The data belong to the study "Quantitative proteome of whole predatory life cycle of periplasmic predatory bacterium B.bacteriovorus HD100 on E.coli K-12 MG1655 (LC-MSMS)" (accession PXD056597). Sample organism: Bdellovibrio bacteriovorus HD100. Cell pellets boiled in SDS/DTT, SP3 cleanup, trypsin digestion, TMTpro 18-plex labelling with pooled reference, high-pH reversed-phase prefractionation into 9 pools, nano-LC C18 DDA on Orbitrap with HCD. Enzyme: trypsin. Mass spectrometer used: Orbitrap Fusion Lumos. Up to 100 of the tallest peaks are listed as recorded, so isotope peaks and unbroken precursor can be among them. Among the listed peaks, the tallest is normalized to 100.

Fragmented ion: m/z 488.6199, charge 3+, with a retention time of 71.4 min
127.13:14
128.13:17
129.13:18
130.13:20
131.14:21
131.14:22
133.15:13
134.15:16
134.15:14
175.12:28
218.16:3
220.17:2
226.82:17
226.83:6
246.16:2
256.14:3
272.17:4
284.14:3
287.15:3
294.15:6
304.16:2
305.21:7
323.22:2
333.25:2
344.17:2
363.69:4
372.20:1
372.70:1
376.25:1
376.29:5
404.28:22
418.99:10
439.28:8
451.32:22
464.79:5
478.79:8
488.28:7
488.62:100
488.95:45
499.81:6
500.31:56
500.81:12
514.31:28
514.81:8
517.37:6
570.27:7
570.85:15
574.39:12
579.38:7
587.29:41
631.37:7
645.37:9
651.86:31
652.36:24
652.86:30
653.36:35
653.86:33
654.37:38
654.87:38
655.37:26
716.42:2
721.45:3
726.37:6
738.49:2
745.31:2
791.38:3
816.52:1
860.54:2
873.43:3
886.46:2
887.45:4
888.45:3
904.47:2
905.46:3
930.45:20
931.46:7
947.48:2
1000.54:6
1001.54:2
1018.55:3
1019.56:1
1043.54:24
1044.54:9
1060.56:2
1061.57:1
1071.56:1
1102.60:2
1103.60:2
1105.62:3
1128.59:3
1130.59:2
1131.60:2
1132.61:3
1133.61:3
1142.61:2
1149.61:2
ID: (tmtpro)-VLGFRPWER
Confidence: very strong, 99%
Other possibilities: none in contention
Formula: C63[13C]7H107N17[15N]2O15 | Monoisotopic mass: 1462.8370 Da | Bonds covered: 7 of 8 | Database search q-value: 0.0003 | Protein match: ABC-type daunorubicin resistance ATP-binding protein (drrA, Q6MHF8) | Organism: Bdellovibrio bacteriovorus | Precursor neutral mass: 1462.838 Da
What each peak is:
  175.12 y1
  304.16 y2
  587.29 y4
  294.15 y4^2
  372.20 y5^2
  947.48 y7
  1060.56 y8
  404.28 b1
  517.37 b2
  574.39 b3
  721.45 b4
  439.28 b5^2
  645.37 b8^2
  570.27 y4-NH3
  726.37 y5-NH3
  363.69 y5-NH3^2
  873.43 y6-NH3
  930.45 y7-NH3
  1043.54 y8-NH3
  860.54 b5-NH3
  376.29 a1
  488.62 precursor^3
  305.21 intact tag
  127.13 tag reporter
  128.13 tag reporter
  129.13 tag reporter
  130.13 tag reporter
  131.14 tag reporter
  131.14 tag reporter
  133.15 tag reporter
  134.15 tag reporter
  134.15 tag reporter
  488.95 precursor^3 13C
  931.46 y7-NH3 13C
  1044.54 y8-NH3 13C
  1061.57 y8 13C